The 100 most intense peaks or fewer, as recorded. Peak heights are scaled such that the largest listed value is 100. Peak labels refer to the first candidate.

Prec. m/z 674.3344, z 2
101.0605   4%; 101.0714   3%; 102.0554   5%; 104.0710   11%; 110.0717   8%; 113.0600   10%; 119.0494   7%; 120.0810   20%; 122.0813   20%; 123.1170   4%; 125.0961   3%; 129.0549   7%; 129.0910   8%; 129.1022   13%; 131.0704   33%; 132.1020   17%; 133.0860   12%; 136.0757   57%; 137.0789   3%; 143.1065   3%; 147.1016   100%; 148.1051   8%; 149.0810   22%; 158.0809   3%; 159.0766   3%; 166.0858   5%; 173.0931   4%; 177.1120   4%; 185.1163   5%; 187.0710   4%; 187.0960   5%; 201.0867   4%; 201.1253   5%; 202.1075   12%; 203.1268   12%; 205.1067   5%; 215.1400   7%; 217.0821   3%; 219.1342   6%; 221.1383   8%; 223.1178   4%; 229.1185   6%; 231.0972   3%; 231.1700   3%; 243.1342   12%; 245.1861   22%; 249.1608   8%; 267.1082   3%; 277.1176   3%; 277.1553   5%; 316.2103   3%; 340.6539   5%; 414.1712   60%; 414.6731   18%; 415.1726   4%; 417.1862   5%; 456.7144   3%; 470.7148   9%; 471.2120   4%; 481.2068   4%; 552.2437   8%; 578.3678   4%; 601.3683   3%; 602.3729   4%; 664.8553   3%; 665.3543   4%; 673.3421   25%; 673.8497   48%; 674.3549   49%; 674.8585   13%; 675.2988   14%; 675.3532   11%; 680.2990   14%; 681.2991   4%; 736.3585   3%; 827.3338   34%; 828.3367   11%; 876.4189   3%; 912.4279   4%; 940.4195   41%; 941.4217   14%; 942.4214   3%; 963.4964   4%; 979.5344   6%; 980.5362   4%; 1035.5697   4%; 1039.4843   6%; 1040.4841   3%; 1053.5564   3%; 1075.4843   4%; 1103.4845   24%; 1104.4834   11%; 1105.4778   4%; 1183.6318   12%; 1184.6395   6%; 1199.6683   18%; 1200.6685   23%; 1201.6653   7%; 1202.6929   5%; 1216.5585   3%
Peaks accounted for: y1 (132.10), y2 (245.19), b2 (267.11), b4 (481.21), b5 (552.24), b6 (680.30), b6^2 (340.65), b7 (827.33), b7^2 (414.17), b8 (940.42), b8^2 (470.71), b9 (1103.48), b10 (1216.56), b8-CH4SO (876.42), b9-CH4SO (1039.48), a8 (912.43), a9 (1075.48), imm. Q (101.07), imm. E (102.06), imm. H (110.07), imm. Y (136.08), imm. Y M+1 (137.08), b7^2 M+1 (414.67), b7^2 M+2 (415.17), b8^2 M+1 (471.21), b6 M+1 (681.30), b7 M+1 (828.34), b8 M+1 (941.42), b8 M+2 (942.42), b9-CH4SO M+1 (1040.48), b9 M+1 (1104.48), b9 M+2 (1105.48)
Possible sequences:
- HEDVAQM(+15.99)LYLL - 0.99
PTMs: oxidation on M7
Molecular formula: C60H94N14O19S
Error: +0.2 ppm
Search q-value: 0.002
Organism: Homo sapiens
Order taken from the database: H1-E2, D3-V4

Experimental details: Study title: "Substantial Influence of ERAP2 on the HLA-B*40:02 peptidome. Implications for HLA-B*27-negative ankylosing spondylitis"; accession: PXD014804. The analysed material came from Homo sapiens. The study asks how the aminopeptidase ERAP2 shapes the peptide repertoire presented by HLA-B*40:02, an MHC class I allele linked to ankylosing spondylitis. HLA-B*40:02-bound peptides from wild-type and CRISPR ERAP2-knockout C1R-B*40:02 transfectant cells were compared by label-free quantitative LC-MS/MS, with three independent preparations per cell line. Conditions of this sample: strain: HMy2.C1R transfected with HLA-B*40:02; material: B lymphoblastoid cells; extract: HLA class I-bound peptides (W6/32 immunoaffinity, acid elution). The peptides went into the measurement without being digested by a protease. Mass spectrometer: Q Exactive. Fragmentation method: HCD.